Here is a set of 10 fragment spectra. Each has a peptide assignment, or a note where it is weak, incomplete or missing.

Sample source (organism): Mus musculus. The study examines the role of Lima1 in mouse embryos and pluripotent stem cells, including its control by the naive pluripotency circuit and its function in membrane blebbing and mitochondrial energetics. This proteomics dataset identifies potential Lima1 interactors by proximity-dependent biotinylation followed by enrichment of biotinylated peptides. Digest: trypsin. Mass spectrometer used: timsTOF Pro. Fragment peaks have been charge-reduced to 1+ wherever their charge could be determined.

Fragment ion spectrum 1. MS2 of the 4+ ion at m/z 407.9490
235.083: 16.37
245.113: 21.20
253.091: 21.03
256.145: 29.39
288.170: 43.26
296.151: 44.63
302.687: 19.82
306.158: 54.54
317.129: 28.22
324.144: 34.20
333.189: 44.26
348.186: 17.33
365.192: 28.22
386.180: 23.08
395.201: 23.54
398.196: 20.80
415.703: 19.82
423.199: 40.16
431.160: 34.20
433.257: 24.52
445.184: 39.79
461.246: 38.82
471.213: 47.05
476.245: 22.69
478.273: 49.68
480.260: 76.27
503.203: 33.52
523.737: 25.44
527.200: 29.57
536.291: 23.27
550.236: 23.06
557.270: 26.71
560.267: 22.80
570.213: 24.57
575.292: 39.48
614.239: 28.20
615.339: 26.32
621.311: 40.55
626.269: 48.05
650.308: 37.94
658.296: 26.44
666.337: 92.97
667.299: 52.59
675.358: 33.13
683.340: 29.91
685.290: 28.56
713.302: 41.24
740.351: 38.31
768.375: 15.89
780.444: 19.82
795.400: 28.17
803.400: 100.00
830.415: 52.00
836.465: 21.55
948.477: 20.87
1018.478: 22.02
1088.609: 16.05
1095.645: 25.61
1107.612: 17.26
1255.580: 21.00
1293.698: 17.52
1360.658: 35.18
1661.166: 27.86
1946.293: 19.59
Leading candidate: SM(ox)NHQVIHWFWK
Assignment confidence: 99%
Chemical formula: C77H105N21O17S | Intensity explained: 20% | From protein: E3 ubiquitin-protein ligase NEDD4 (Nedd4, P46935) | Stretches of unproven order: S1-Q5, W11-K12
Interpreted peaks:
b4-NH3++: 235.083
y2: 333.189
y3: 480.260
b5-CH4SO: 550.236
b5: 614.239
y4: 666.337
b6: 713.302
y5: 803.400

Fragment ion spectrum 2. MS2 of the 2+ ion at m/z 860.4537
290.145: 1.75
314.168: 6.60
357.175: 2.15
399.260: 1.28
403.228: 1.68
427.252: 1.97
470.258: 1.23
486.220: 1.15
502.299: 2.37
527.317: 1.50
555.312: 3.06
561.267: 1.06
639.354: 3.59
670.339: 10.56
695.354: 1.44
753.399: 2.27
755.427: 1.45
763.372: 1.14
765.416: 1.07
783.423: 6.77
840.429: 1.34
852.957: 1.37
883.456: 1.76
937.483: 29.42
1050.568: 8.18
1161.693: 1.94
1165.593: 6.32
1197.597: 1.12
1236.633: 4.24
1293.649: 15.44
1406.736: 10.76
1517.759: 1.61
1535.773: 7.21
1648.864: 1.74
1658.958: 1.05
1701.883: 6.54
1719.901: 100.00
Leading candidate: ALEIGADLPSNHVIDR
Assignment confidence: 99%
Chemical formula: C74H122N22O25 | Intensity explained: 93% | From protein: Protein arginine N-methyltransferase 5 (Prmt5, Q8CIG8) | Stretches of unproven order: D15-R16
Interpreted peaks:
y2: 290.145
b3: 314.168
internal-IGAD: 357.175
a4: 399.260
y3: 403.228
b4: 427.252
y4: 502.299
a6: 527.317
b6: 555.312
y5: 639.354
b7: 670.339
y13-NH3++: 695.354
y6: 753.399
a8: 755.427
b8-H2O: 765.416
b8: 783.423
y7: 840.429
y8: 937.483
y9: 1050.568
y10: 1165.593
y11: 1236.633
y12: 1293.649
y13: 1406.736
y14-H2O: 1517.759
y14: 1535.773
y15: 1648.864
prec: 1719.901

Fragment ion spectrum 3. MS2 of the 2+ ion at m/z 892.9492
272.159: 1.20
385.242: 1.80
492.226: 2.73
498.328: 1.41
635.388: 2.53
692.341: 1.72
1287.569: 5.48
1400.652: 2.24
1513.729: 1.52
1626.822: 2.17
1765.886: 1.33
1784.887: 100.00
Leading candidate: SALILHDDEVTVTEDK
Assignment confidence: 90%
Chemical formula: C76H125N19O30 | Intensity explained: 99% | From protein: Large ribosomal subunit protein P1 (Rplp1, P47955) | Stretches of unproven order: S1-A2, D7-V10, T11-V12, T13-K16
Interpreted peaks:
b3: 272.159
b4: 385.242
y4: 492.226
b5: 498.328
b6: 635.388
y6: 692.341
y11: 1287.569
y12: 1400.652
y13: 1513.729
y14: 1626.822
prec: 1784.887

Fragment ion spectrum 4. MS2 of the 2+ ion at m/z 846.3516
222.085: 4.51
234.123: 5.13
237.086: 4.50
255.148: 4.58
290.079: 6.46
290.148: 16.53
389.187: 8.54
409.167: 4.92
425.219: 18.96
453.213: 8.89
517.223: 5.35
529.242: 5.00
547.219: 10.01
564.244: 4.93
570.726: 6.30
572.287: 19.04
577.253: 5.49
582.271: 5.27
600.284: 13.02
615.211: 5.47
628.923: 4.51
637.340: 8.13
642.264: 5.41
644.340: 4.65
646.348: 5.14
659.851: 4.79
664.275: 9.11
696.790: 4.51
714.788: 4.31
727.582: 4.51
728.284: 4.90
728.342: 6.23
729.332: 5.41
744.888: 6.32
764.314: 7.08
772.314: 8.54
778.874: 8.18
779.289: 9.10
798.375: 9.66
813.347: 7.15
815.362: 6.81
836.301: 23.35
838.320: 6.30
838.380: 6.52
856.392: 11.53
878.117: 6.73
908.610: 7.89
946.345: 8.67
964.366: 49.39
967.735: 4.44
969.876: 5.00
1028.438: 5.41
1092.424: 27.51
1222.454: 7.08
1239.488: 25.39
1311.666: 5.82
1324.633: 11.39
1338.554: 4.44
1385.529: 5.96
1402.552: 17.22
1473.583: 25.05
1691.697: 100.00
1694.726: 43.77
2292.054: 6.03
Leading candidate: FAAYFQQGDM(ox)ESN(-nh3)GK
Assignment confidence: 70%
Interpreted peaks:
b3: 290.148
a4: 425.219
b4: 453.213
y5: 517.223
a5: 572.287
b5-H2O: 582.271
b5: 600.284
y13-H2O++: 728.284
b6: 728.342
y14-NH3++: 764.314
y7: 779.289
y8: 836.301
b7-H2O: 838.380
b7: 856.392
y9-H2O: 946.345
y9: 964.366
b9: 1028.438
y10: 1092.424
y11-NH3: 1222.454
y11: 1239.488
y12-CH4SO: 1338.554
y12-NH3: 1385.529
y12: 1402.552
y13: 1473.583
prec: 1691.697

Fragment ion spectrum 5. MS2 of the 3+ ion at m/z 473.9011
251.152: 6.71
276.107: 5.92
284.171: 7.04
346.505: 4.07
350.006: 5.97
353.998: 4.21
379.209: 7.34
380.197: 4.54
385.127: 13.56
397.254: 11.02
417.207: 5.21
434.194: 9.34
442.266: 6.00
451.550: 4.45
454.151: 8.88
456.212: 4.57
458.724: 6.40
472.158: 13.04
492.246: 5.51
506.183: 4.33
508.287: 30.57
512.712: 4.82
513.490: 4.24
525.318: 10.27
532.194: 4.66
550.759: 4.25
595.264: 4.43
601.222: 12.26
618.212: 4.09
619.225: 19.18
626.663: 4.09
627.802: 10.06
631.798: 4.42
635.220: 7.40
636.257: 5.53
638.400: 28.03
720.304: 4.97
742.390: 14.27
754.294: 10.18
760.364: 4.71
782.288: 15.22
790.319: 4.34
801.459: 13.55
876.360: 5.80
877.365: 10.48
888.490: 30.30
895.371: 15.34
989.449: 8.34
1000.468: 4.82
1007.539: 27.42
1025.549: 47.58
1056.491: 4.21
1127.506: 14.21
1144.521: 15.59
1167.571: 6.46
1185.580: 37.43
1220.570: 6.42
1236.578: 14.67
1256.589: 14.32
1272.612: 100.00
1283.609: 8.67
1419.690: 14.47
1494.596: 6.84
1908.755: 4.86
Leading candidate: FSC(cam)HSYLQIHK
Assignment confidence: 99%
Chemical formula: C64H94N18O17S | Intensity explained: 64% | From protein: Zinc finger protein 33B (Zfp33b, A0A9L6KDG1) | Stretches of unproven order: H10-K11
Interpreted peaks:
y2: 284.171
internal-QIH: 379.209
internal-SC(cam)H: 385.127
y3: 397.254
internal-SC(cam)HS: 472.158
internal-SYLQ: 492.246
y4-NH3: 508.287
y4: 525.318
b4: 532.194
b5-H2O: 601.222
b5: 619.225
y10-H2O++: 627.802
y5: 638.400
a6: 754.294
b6: 782.288
y6: 801.459
b7-H2O: 877.365
y7: 888.490
b7: 895.371
y8-H2O: 1007.539
y8: 1025.549
y9-H2O: 1167.571
y9: 1185.580
y10: 1272.612

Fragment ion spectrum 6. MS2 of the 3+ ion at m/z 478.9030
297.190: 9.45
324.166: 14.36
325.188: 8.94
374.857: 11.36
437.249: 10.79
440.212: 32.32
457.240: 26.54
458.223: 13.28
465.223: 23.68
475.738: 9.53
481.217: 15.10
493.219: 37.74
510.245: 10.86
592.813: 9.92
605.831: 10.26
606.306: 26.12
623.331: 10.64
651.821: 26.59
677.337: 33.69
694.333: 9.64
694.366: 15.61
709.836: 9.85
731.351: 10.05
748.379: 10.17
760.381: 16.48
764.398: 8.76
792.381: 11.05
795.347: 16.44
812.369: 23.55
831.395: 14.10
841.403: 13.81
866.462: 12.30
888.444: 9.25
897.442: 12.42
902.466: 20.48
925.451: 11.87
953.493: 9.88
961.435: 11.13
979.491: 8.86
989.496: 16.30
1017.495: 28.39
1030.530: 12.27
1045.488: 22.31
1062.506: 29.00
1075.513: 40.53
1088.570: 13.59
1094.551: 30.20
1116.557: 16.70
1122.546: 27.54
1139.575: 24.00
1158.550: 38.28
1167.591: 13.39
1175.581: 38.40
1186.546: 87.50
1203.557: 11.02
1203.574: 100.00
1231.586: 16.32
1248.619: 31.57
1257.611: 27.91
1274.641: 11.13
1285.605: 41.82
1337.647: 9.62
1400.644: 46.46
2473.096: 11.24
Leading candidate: WSVHIAM(ox)HPQVN
Assignment confidence: 99%
Chemical formula: C64H95N19O17S | Intensity explained: 51% | From protein: Fascin (Fscn1, Q61553) | Stretches of unproven order: S2-V3
Interpreted peaks:
internal-SVH: 324.166
internal-PQV: 325.188
internal-SVHI: 437.249
y4-NH3: 440.212
y4: 457.240
b4: 510.245
b5: 623.331
b11++: 651.821
y6-CH4SO: 677.337
b6: 694.366
y7-NH3: 795.347
y7: 812.369
b7: 841.403
y8: 925.451
y9-NH3: 1045.488
y9: 1062.506
b9: 1075.513
b10-CH4SO: 1139.575
a10: 1175.581
b10-NH3: 1186.546
b10: 1203.574
y11-NH3: 1231.586
y11: 1248.619
b11-NH3: 1285.605

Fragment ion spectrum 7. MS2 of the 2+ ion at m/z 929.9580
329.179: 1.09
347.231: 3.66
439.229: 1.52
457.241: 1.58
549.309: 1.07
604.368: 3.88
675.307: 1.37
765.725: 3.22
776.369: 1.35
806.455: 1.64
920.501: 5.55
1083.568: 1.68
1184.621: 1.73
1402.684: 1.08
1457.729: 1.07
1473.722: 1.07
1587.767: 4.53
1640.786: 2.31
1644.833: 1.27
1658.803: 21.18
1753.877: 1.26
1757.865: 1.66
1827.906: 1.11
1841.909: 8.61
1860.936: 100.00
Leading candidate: TVAGGAW(diox)TYNTTSAVTVK
Assignment confidence: 90%
Chemical formula: C81H127N21O29 | Intensity explained: 33% | From protein: Large ribosomal subunit protein eL43 (Rpl37a, P61514) | Stretches of unproven order: S13-V15, T16-K18
Interpreted peaks:
b4: 329.179
y3: 347.231
b6-H2O: 439.229
b6: 457.241
y6: 604.368
b7: 675.307
b8: 776.369
y8: 806.455
y9: 920.501
y10: 1083.568
y11: 1184.621
y12: 1402.684
y13: 1473.722
y15: 1587.767
y16-H2O: 1640.786
y16: 1658.803
y17: 1757.865

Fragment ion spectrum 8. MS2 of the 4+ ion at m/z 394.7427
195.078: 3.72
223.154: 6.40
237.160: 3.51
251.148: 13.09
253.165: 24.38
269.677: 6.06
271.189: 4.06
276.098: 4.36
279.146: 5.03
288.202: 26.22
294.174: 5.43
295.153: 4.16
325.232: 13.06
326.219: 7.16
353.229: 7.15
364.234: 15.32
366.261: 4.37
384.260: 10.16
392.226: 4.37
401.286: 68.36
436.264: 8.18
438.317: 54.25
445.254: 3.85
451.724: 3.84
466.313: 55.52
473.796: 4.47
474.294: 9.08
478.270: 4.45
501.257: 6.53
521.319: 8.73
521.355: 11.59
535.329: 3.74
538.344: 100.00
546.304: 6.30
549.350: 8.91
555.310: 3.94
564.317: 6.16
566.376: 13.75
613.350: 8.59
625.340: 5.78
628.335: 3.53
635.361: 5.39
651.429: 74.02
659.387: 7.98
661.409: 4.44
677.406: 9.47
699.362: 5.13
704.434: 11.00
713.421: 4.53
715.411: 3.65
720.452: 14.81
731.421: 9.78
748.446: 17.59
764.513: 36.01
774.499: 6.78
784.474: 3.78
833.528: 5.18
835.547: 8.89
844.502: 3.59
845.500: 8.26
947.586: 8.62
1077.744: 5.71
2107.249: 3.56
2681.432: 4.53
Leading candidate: IRPVM(ox)QALLHIIR
Assignment confidence: 99%
Chemical formula: C71H126N22O16S | Intensity explained: 70% | From protein: Importin-7 (Ipo7, Q9EPL8) | Stretches of unproven order: I1-R2, P3-V4, I12-R13
Interpreted peaks:
internal-LH-CO: 223.154
internal-LH: 251.148
b2-NH3: 253.165
y4++: 269.677
internal-M(ox)Q: 276.098
y2: 288.202
y5++: 326.219
internal-RPV: 353.229
internal-LLH: 364.234
y3-NH3: 384.260
y3: 401.286
y11+++: 436.264
a4: 438.317
b4: 466.313
y8-NH3++: 473.796
y4-NH3: 521.319
y4: 538.344
b5-CH4SO: 549.350
b5: 613.350
y5: 651.429
b6-CH4SO: 677.406
b7-CH4SO: 748.446
y6: 764.513
y7: 835.547

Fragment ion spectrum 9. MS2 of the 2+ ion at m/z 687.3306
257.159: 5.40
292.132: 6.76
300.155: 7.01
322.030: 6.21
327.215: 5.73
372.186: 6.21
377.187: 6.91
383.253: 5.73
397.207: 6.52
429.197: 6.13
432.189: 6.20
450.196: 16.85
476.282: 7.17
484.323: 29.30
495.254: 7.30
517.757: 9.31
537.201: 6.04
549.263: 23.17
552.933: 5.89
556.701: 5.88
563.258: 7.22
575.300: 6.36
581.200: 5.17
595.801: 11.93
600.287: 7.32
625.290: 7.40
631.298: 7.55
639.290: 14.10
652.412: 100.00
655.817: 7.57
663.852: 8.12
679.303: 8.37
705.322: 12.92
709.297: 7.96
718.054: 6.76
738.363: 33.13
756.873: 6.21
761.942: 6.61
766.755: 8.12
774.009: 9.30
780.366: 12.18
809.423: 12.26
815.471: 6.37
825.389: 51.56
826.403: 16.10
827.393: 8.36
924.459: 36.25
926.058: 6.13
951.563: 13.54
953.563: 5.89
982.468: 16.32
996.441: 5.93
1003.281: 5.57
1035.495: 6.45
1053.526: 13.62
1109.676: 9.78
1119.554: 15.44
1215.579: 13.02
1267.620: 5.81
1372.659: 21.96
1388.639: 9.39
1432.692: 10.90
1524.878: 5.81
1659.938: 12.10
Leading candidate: SAYQVSVC(cam)AFNK
Assignment confidence: 90%
Chemical formula: C60H92N16O19S | Intensity explained: 27% | Stretches of unproven order: S1-A2, Y3-Q4, C8-K12
Interpreted peaks:
b4-H2O: 432.189
b4: 450.196
y9-H2O++: 517.757
b5: 549.263
y5: 639.290
y6: 738.363
y7: 825.389
y8: 924.459
y9-NH3: 1035.495
y10: 1215.579

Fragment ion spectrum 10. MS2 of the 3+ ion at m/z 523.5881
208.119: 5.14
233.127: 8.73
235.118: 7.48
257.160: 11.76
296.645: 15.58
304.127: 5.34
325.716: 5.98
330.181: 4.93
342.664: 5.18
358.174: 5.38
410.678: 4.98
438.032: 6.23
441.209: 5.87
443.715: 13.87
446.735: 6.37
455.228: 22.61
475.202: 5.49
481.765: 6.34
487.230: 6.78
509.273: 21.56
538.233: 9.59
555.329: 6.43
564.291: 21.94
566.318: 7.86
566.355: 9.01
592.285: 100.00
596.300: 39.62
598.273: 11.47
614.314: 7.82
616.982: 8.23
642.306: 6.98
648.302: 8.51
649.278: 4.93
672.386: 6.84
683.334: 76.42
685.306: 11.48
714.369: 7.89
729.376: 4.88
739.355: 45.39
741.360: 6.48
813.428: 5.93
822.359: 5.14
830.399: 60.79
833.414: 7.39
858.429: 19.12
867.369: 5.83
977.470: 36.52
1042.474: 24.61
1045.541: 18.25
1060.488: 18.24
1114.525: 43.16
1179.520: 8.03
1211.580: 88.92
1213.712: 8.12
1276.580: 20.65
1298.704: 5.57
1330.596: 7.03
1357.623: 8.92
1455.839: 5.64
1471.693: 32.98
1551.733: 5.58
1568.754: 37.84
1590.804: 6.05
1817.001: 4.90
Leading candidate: PPYPHFFSSFSQK
Assignment confidence: 99%
Chemical formula: C77H101N17O19 | Intensity explained: 72% | From protein: Protein misato homolog 1 (Msto1, Q2YDW2) | Stretches of unproven order: P2-Y3, F10-K13
Interpreted peaks:
internal-PH: 235.118
y2-H2O: 257.160
b5++: 296.645
a3: 330.181
b3: 358.174
b7++: 443.715
b4: 455.228
b8++: 487.230
y4: 509.273
a5: 564.291
b5: 592.285
y5: 596.300
y6: 683.334
b6: 739.355
y7: 830.399
y8: 977.470
b9-H2O: 1042.474
b9: 1060.488
y9: 1114.525
y10: 1211.580
b11-H2O: 1276.580
y11-NH3: 1357.623
y12: 1471.693
prec: 1568.754